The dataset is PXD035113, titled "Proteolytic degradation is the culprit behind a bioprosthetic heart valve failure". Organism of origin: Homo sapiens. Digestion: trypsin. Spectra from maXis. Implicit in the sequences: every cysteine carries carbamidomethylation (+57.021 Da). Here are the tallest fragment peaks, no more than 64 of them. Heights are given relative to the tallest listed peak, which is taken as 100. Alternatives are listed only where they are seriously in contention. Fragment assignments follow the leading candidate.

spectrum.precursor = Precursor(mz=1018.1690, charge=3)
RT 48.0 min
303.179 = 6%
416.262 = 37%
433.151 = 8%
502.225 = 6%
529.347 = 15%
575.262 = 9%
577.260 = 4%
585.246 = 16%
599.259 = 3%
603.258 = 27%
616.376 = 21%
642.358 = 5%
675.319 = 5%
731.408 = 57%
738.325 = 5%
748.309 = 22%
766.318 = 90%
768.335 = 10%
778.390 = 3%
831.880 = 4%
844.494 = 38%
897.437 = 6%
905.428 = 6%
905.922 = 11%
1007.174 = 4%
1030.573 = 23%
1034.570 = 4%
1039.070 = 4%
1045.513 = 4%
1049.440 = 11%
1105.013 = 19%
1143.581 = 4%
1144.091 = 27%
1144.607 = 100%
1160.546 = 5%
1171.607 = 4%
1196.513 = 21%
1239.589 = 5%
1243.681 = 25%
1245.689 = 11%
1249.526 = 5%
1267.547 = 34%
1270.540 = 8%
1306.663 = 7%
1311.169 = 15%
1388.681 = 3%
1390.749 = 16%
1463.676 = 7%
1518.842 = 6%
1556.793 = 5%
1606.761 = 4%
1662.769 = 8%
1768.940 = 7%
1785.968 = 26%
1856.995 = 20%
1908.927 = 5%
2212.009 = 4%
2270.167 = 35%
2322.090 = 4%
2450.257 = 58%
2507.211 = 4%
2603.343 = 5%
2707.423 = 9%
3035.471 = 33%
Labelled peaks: y2 303.179 | y3 416.262 | y4 529.347 | y5 616.376 | y6 731.408 | y7 844.494 | y8 1030.573 | y9 1144.607 | y10 1243.681 | y11 1390.749 | y15 1785.968 | y16 1856.995 | y20 2+ 1144.091 | y21 2450.257 | y24 2707.423 | b5 433.151 | b7 603.258 | b8 766.318 | b11 1049.440 | b12 1196.513 | b13 1267.547 | b15 1463.676 | b17 1662.769 | b22 2322.090 | y15-NH3 1768.940 | y20-NH3 2270.167 | y23-NH3 2603.343 | b7-H2O 585.246 | b8-H2O 748.309 | b13-H2O 1249.526 | a7 575.262 | a8 738.325 | int PVAQFV 642.358
Call: GGCASGLYPDAFAPVAQFVNWIDSIIQR
P(correct): 0.99
Close rivals: -
Molecular formula: C139H206N36O40S
Precursor error: -2.0 ppm
Cleavages seen: 18 of 27
Species: Homo sapiens
Order taken from the database: G1-A4, G6-L7, P9-A11, P14-V15, A16-Q17, Q27-R28